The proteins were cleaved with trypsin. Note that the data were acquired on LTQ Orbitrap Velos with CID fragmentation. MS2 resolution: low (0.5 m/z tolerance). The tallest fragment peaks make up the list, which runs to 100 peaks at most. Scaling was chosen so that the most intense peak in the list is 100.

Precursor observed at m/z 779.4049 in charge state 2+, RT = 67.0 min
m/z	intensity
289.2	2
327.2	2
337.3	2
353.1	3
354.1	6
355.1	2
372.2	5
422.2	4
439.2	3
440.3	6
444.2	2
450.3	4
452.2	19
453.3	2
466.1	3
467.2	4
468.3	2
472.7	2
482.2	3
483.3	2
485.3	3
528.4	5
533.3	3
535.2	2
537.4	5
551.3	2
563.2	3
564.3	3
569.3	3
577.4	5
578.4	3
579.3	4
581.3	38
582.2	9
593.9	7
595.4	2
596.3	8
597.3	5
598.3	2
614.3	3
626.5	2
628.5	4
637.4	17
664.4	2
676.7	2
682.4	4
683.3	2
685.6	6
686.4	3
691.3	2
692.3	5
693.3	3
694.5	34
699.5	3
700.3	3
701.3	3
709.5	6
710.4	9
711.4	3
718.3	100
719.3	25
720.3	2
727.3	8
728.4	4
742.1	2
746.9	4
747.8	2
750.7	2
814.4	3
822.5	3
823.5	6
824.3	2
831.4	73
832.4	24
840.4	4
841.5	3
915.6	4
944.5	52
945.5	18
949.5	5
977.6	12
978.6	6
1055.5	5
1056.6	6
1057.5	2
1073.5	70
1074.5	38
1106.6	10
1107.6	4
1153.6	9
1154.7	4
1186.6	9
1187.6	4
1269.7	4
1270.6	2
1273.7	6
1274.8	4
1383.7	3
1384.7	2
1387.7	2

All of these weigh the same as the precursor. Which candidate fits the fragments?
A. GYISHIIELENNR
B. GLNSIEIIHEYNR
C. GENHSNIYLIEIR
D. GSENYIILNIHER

Answer: B, GLNSIEIIHEYNR.

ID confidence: almost certain, 99%
Annotated peaks: {"y(2)": 289.2, "y(3)": 452.2, "y(4)": 581.3, "y(5)": 718.3, "y(6)": 831.4, "y(7)": 944.5, "y(7) 2+": 472.7, "y(8)": 1073.5, "y(9)": 1186.6, "y(10)": 1273.7, "y(10) 2+": 637.4, "y(11)": 1387.7, "y(11) 2+": 694.5, "b(4)": 372.2, "b(5)": 485.3, "b(6)": 614.3, "b(7)": 727.3, "b(8)": 840.4, "b(9)": 977.6, "b(10)": 1106.6, "b(11)": 1269.7, "b(12)": 1383.7, "y(4)-H2O": 563.2, "y(5)-H2O": 700.3, "y(6)-NH3": 814.4, "y(8)-H2O": 1055.5, "y(8)-NH3": 1056.6, "b(4)-H2O": 354.1, "b(5)-H2O": 467.2, "b(6)-H2O": 596.3, "b(7)-H2O": 709.5, "b(7)-NH3": 710.4, "b(8)-H2O": 822.5, "b(8)-NH3": 823.5, "a(9)": 949.5, "y(3) isotope": 453.3, "y(4) isotope": 582.2, "b(7)-NH3 isotope": 711.4, "y(5) isotope": 719.3, "b(7) isotope": 728.4, "b(8)-NH3 isotope": 824.3, "y(6) isotope": 832.4, "y(7) isotope": 945.5, "b(9) isotope": 978.6, "y(8)-NH3 isotope": 1057.5, "y(8) isotope": 1074.5, "b(10) isotope": 1107.6, "y(9) isotope": 1187.6, "b(11) isotope": 1270.6, "y(10) isotope": 1274.8, "b(12) isotope": 1384.7}